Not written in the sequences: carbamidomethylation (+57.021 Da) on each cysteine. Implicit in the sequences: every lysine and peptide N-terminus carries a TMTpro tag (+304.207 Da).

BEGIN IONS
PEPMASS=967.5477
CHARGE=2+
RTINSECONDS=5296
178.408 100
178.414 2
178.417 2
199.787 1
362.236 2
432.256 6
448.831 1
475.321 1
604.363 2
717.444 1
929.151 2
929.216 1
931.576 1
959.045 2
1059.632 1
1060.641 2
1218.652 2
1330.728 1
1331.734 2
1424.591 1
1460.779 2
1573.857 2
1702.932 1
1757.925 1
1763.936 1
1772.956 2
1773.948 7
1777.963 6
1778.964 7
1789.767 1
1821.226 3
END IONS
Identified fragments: y4 (432.26), y12 (1330.73), b1 +G (362.24), b2 +I (475.32), b3 +E (604.36), b4 +L (717.44), b6 +TL (931.58), b7 +Q (1059.63), p-NH3 2+ (959.05), b7 M+1 (1060.64), y12 M+1 (1331.73)
Top candidate: GIELTLQIQSDTGVR (90%)
Molecular formula: C77[13C]7H145N21[15N]2O28 | Calculated monoisotopic mass: 1933.0805 Da | Precursor error: +0.2 ppm | Share of listed intensity explained: 13% | Bond coverage: 7 of 14 | Species: Homo sapiens | Neutral mass: 1933.081 Da

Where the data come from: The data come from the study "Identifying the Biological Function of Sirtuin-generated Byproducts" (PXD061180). Species sampled: Homo sapiens. Sample details: strain: HCT116; material: cell lysate; extract: soluble fraction after 48-58 °C heat gradient; multiplexed treatments: water control, O-acetyl-ADP-ribose, ADP-ribose, nicotinamide, NAD, AMP (1 mM each). The peptides result from digestion with trypsin. For these measurements the instrument was Orbitrap Fusion Lumos and fragmentation was done by HCD.